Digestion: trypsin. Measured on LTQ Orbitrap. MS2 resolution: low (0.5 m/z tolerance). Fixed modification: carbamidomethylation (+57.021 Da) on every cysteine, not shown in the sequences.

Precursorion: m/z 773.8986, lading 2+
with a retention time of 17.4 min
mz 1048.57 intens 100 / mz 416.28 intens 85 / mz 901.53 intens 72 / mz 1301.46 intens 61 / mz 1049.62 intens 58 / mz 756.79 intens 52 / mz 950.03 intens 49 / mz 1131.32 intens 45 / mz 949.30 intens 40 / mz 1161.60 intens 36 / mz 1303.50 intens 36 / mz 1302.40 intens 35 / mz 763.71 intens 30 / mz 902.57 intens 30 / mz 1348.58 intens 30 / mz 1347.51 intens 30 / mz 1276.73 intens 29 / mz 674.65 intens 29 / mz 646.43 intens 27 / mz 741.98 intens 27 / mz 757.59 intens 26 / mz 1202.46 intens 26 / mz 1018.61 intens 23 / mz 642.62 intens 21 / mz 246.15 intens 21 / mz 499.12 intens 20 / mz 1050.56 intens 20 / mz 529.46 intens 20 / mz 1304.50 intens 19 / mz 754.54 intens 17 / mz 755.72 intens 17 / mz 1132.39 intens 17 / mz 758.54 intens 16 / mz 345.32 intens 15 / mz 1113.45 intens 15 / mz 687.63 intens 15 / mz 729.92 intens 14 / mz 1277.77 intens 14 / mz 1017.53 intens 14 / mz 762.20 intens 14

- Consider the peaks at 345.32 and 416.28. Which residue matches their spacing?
  For a gap of 70.96, the match is alanine (A), with residue mass 71.04.

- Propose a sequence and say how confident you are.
  AQADIM[+15.9949]GSDLIAVAR 99%

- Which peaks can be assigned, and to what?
  246.15 [y2], 345.32 [y3], 416.28 [y4], 529.46 [y5], 642.62 [y6], 901.53 [y9], 1048.57 [y10], 1161.60 [y11], 1276.73 [y12], 1347.51 [y13], 674.65 [y13++], 499.12 [b5], 646.43 [b6], 1018.61 [b10], 1131.32 [b11], 1202.46 [b12], 1301.46 [b13], 1113.45 [b11-H2O], 902.57 [y9 isotope], 1049.62 [y10 isotope], 1132.39 [b11 isotope], 1277.77 [y12 isotope], 1302.40 [b13 isotope], 1348.58 [y13 isotope]

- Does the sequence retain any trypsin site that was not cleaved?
  The peptide contains none.

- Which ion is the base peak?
  m/z 1048.57 is identified as y10, representing the last 10 residues (MGSDLIAVAR), charge 1+.